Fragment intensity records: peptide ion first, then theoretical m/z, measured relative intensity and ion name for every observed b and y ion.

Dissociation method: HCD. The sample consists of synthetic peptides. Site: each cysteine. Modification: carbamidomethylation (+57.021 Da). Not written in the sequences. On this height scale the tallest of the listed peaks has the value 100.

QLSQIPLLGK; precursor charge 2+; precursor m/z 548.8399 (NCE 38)
147.1128 ... 13 y1
204.1343 ... 42 y2
242.1499 ... 9 b2
264.1812 ... 1 y5 2+
317.2183 ... 46 y3
329.1819 ... 16 b3
430.3024 ... 9 y4
457.2405 ... 2 b4
527.3552 ... 100 y5
570.3246 ... 1 b5
640.4392 ... 16 y6
768.4978 ... 2 y7
855.5298 ... 14 y8
968.6139 ... 1 y9

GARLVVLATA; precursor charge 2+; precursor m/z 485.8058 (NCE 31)
129.0659 ... 1 b2
191.1026 ... 60 y2
249.1634 ... 1 b5 2+
262.1397 ... 4 y3
285.1670 ... 3 b3
298.6976 ... 3 b6 2+
355.2396 ... 4 b7 2+
390.7581 ... 3 b8 2+
398.2510 ... 2 b4
441.2820 ... 5 b9 2+
497.3195 ... 16 b5
596.3879 ... 62 b6
709.4719 ... 82 b7
780.5090 ... 100 b8
881.5567 ... 4 b9

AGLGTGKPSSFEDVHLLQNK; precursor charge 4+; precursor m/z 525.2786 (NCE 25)
129.0659 ... 5 b2
131.0815 ... 1 y2 2+
147.1128 ... 2 y1
242.1499 ... 7 b3
261.1557 ... 2 y2
299.1714 ... 2 b4
341.6978 ... 4 b8 2+
376.7243 ... 2 y6 2+
426.2585 ... 10 y7 2+
502.2984 ... 2 y4
505.2597 ... 3 y13 3+
548.2933 ... 2 y9 2+
566.9651 ... 6 y15 3+
585.3355 ... 2 b7
600.6477 ... 16 y16 3+
615.3824 ... 1 y5
619.6549 ... 100 y17 3+
657.3495 ... 17 y18 3+
665.3435 ... 2 y11 2+
676.3568 ... 22 y19 3+
682.3882 ... 11 b8
757.3859 ... 10 y13 2+

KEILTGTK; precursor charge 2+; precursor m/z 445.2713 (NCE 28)
147.1128 ... 25 y1
248.1605 ... 6 y2
258.1448 ... 9 b2
305.1819 ... 10 y3
371.2289 ... 3 b3
406.2296 ... 18 y4
484.3130 ... 2 b4
519.3137 ... 25 y5
632.3978 ... 64 y6
642.3821 ... 3 b6
743.4298 ... 17 b7
761.4404 ... 100 y7

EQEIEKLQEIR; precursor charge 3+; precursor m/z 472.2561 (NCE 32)
175.1190 ... 31 y1
258.1085 ... 13 b2
273.1557 ... 1 y4 2+
288.2030 ... 68 y2
329.6978 ... 4 y5 2+
387.1510 ... 3 b3
393.7452 ... 82 y6 2+
417.2456 ... 57 y3
458.2665 ... 58 y7 2+
514.8086 ... 43 y8 2+
545.3042 ... 100 y4
579.3299 ... 46 y9 2+
643.3591 ... 1 y10 2+
658.3882 ... 99 y5
757.3727 ... 1 b6
786.4832 ... 30 y6
870.4567 ... 1 b7
915.5258 ... 25 y7
1028.6099 ... 1 y8

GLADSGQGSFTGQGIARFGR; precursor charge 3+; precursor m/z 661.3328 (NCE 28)
171.1128 ... 38 b2
175.1190 ... 1 y1
242.1499 ... 13 b3
357.1768 ... 8 b4
388.7299 ... 1 y7 2+
444.2089 ... 6 b5
481.2700 ... 5 y9 2+
501.2303 ... 3 b6
531.7938 ... 9 y10 2+
605.3280 ... 17 y11 2+
629.2889 ... 3 b7
648.8440 ... 20 y12 2+
677.3547 ... 89 y13 2+
741.3840 ... 29 y14 2+
769.8948 ... 73 y15 2+
813.4108 ... 90 y16 2+
870.9243 ... 98 y17 2+
906.4428 ... 100 y18 2+

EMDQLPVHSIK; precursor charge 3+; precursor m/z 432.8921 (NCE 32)
147.1128 ... 53 y1
242.6475 ... 4 y4 2+
260.1969 ... 19 y2
340.7081 ... 65 y6 2+
347.2289 ... 16 y3
397.2502 ... 14 y7 2+
484.2878 ... 41 y4
518.7929 ... 2 y9 2+
583.3562 ... 18 y5
680.4090 ... 100 y6
793.4930 ... 20 y7

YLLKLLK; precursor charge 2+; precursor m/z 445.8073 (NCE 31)
147.1128 ... 27 y1
260.1969 ... 20 y2
277.1547 ... 40 b2
307.7336 ... 4 y5 2+
364.2756 ... 15 y6 2+
373.2809 ... 33 y3
390.2387 ... 6 b3
501.3759 ... 25 y4
518.3337 ... 4 b4
614.4600 ... 100 y5
631.4178 ... 11 b5
727.5440 ... 34 y6
744.5018 ... 6 b6

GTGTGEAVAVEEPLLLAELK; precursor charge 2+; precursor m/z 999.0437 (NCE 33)
147.1128 ... 23 y1
159.0764 ... 17 b2
260.1969 ... 34 y2
317.1456 ... 6 b4
389.2395 ... 23 y3
460.2766 ... 52 y4
503.2096 ... 4 b6
573.3607 ... 51 y5
574.2467 ... 18 b7
673.3151 ... 18 b8
686.4447 ... 26 y6
744.3522 ... 8 b9
843.4207 ... 5 b10
896.5815 ... 100 y8
1025.6241 ... 31 y9
1101.5059 ... 5 b12
1154.6667 ... 62 y10
1253.7351 ... 48 y11
1324.7722 ... 91 y12
1423.8407 ... 39 y13
1494.8778 ... 14 y14

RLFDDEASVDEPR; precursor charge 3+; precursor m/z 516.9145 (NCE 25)
175.1190 ... 2 y1
258.6243 ... 1 y4 2+
270.1924 ... 2 b2
272.1717 ... 19 y2
308.1585 ... 7 y5 2+
324.1610 ... 1 b5 2+
351.6745 ... 5 y6 2+
387.1931 ... 2 y7 2+
388.6823 ... 4 b6 2+
401.2143 ... 13 y3
417.2609 ... 3 b3
424.2009 ... 4 b7 2+
467.7169 ... 6 b8 2+
516.2413 ... 100 y4
517.2511 ... 27 b9 2+
532.2878 ... 7 b4
615.3097 ... 27 y5
647.3148 ... 23 b5
702.3417 ... 44 y6
773.3788 ... 10 y7
776.3574 ... 55 b6
847.3945 ... 29 b7
934.4265 ... 17 b8
1033.4949 ... 1 b9

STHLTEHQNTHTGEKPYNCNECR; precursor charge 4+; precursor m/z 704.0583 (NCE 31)
175.1190 ... 25 y1
189.0870 ... 22 b2
326.1459 ... 100 b3
335.1496 ... 31 y2
439.2299 ... 35 b4
555.5683 ... 21 y13 3+
556.7160 ... 47 y8 2+
654.6415 ... 26 b17 3+
715.6377 ... 78 y17 3+
738.2657 ... 40 y5
764.3194 ... 44 y12 2+
787.3531 ... 28 b14 2+
792.3344 ... 78 y19 3+
830.0291 ... 58 y20 3+
832.8488 ... 29 y13 2+
851.4006 ... 25 b15 2+
852.3087 ... 44 y6
1004.4234 ... 27 y16 2+
1015.3720 ... 21 y7
1112.4248 ... 76 y8

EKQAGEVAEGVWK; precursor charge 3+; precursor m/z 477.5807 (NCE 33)
147.1128 ... 26 y1
258.1448 ... 10 b2
322.1559 ... 1 b6 2+
333.1921 ... 85 y2
345.1845 ... 2 y6 2+
371.6901 ... 2 b7 2+
394.7187 ... 2 y7 2+
407.2087 ... 1 b8 2+
432.2605 ... 8 y3
457.2405 ... 4 b4
489.2820 ... 72 y4
514.2620 ... 12 b5
523.2693 ... 1 y10 2+
587.2986 ... 1 y11 2+
618.3246 ... 66 y5
643.3046 ... 30 b6
651.3461 ... 2 y12 2+
689.3617 ... 100 y6
742.3730 ... 8 b7
788.4301 ... 20 y7
813.4101 ... 2 b8
917.4727 ... 2 y8
974.4942 ... 1 y9

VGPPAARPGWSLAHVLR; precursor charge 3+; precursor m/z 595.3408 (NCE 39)
157.0972 ... 4 b2
175.1190 ... 22 y1
254.1499 ... 2 b3
262.6688 ... 2 y4 2+
288.2030 ... 4 y2
298.1874 ... 1 y5 2+
325.1927 ... 2 b7 2+
387.2714 ... 3 y3
493.2769 ... 1 b6
524.3303 ... 5 y4
568.3222 ... 3 y10 2+
595.3674 ... 8 y5
681.8913 ... 6 y12 2+
717.4099 ... 16 y13 2+
748.9097 ... 1 b15 2+
765.9362 ... 100 y14 2+
795.4835 ... 3 y7
814.4626 ... 10 y15 2+
842.9733 ... 12 y16 2+
1135.6371 ... 12 y10